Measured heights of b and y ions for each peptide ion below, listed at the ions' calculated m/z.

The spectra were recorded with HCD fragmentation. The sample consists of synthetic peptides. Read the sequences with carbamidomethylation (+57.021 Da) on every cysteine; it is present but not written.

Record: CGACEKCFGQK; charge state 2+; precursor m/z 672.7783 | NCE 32
147.113 500 y1
218.059 649 b2
275.171 120 y2
289.096 999 b3
332.193 370 y3
449.127 180 b4
479.261 330 y4
528.734 320 y8++
564.252 360 y9++
578.170 160 b5
592.763 440 y10++
639.292 539 y5
767.387 420 y6
896.429 490 y7
1013.364 200 b8
1056.460 599 y8
1070.385 160 b9
1127.497 260 y9
1198.444 160 b10

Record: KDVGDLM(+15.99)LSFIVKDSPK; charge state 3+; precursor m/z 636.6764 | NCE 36
147.113 130 y1
244.129 190 b2
244.166 430 y2
314.669 50 b6++
331.198 410 y3
337.198 40 y6++
343.198 160 b3
388.186 250 b7++
393.740 70 y7++
400.219 30 b4
444.728 20 b8++
446.225 360 y4
467.274 80 y8++
488.244 90 b9++
510.790 70 y9++
515.246 330 b5
567.332 40 y10++
574.320 629 y5
618.321 20 b11++
628.330 969 b6
640.850 30 y11++
673.388 999 y6
754.905 20 y13++
775.365 440 b7
783.416 70 y14++
786.472 490 y7
832.932 20 b15++
888.450 90 b8
933.540 500 y8
975.482 100 b9
1020.572 519 y9
1122.550 90 b10
1133.656 220 y10
1235.634 30 b11
1280.692 40 y11

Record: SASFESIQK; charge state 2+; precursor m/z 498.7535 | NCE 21
147.113 110 y1
159.076 559 b2
246.108 150 b3
275.171 40 y2
376.203 20 y6++
388.255 10 y3
393.177 20 b4
419.719 260 y7++
455.237 40 y8++
475.287 150 y4
522.219 20 b5
604.330 340 y5
751.398 280 y6
838.430 999 y7
850.394 20 b8
909.468 20 y8

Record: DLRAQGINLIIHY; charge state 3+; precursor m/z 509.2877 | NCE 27
182.081 20 y1
229.118 61 b2
292.661 51 b5++
319.140 550 y2
321.172 153 b6++
377.714 51 b7++
385.219 41 b3
386.721 31 y6++
432.224 387 y3
434.735 102 b8++
456.257 41 b4
491.277 92 b9++
545.308 398 y4
584.315 163 b5
641.337 999 b6
649.372 31 y11++
658.392 265 y5
754.421 377 b7
772.435 540 y6
868.464 265 b8
942.541 41 y8
981.548 41 b9

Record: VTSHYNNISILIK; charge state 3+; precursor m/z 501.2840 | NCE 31
147.113 290 y1
201.123 330 b2
260.197 310 y2
373.281 250 y3
408.685 120 b7++
425.214 60 b4
486.365 140 y4
573.397 999 y5
588.278 80 b5
607.848 220 y10++
651.364 210 y11++
686.481 90 y6
701.888 320 y12++
800.524 60 y7
816.363 669 b7
914.567 90 y8
929.448 20 b8
1077.630 170 y9

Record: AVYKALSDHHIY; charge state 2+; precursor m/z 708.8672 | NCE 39
171.113 969 b2
182.081 170 y1
295.165 280 y2
334.176 200 b3
432.224 999 y3
462.271 170 b4
478.235 40 y8++
493.259 50 b9++
533.308 609 b5
542.283 70 y9++
561.788 60 b10++
569.283 410 y4
646.392 150 b6
684.310 50 y5
733.424 50 b7
848.451 160 b8
884.426 140 y7
955.463 310 y8
985.510 619 b9
1083.558 100 y9
1122.569 30 b10
1246.621 60 y10